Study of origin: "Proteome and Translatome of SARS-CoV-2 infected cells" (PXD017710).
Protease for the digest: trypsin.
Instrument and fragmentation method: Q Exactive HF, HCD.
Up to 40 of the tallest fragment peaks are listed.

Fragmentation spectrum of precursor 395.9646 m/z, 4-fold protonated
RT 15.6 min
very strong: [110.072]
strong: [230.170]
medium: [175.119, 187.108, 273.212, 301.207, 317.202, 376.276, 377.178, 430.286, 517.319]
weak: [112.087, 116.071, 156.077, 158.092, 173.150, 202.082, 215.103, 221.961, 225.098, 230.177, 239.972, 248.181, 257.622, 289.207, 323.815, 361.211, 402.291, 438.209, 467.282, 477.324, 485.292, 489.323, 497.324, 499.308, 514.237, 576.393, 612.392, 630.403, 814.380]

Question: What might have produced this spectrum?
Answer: (tmt)-SLSIHSNVHSDR
Probability correct: 99%
Lower-ranked matches: none found

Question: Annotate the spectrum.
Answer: 175.119 y1; 377.178 y3; 514.237 y4; 257.622 y4++; 814.380 y7; 317.202 b1; 430.286 b2; 517.319 b3; 630.403 b4; 158.092 y1-NH3; 499.308 b3-H2O; 612.392 b4-H2O; 289.207 a1; 402.291 a2; 489.323 a3; 202.082 SN internal; 225.098 HS internal; 438.209 HSNV internal; 110.072 imm H; 112.087 imm R-NH3; 230.170 cleaved tag

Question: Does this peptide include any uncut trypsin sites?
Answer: Missed cleavages: none.

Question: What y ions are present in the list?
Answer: y1, y3, y4 and y7.

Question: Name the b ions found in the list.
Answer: b1, b2, b3 and b4.